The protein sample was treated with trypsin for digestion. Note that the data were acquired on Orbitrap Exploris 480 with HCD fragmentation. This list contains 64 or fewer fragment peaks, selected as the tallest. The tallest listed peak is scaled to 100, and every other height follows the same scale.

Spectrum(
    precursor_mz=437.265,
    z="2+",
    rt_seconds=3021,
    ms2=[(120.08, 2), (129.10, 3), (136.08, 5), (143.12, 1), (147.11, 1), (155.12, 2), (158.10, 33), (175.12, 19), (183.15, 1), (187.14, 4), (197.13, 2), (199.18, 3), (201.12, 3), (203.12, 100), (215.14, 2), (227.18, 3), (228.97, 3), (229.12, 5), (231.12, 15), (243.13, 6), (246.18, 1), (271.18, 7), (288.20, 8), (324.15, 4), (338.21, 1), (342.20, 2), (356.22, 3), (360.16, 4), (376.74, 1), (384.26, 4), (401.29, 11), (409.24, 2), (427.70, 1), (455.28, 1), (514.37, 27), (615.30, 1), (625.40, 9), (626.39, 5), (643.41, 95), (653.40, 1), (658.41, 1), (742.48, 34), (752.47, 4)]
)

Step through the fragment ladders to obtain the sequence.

The precursor is at m/z 437.265, its charge is 2+, and its neutral mass is 872.515 Da.

The y ions, taken from the C-terminus, build up from water plus a proton (19.018):
y1 175.12: +156.10 = R
y2 288.20: +113.08 = L/I
y3 401.29: +113.09 = L/I
y4 514.37: +113.08 = L/I
y5 643.41: +129.04 = E
y6 742.48: +99.07 = V
Step from the last y ion to MH+: 131.04 = M

With a proton (1.007) as the starting point, the b ladder from the N-terminus reads:
b2 231.12: +230.11 = a gap that fits M + V (order open)
b3 360.16: +129.04 = E

The assignment is MVELLLR, and calculation gives its mass as 872.515 Da. The steps do not tell L from I, so the letters chosen there are not shown by the ladders.

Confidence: 99%
Fragment annotation:
y1	175.12
int(LL-CO)	199.18
int(VE-CO)	201.12
a2	203.12
int(EL-CO)	215.14
int(LL)	227.18
int(VE)	229.12
b2	231.12
int(EL)	243.13
y2-NH3	271.18
y2	288.20
int(ELL-H2O)	338.21
int(VEL)	342.20
int(ELL)	356.22
b3	360.16
y3-NH3	384.26
y3	401.29
int(VELL)	455.28
y4	514.37
y5-H2O	625.40
y5	643.41
y6	742.48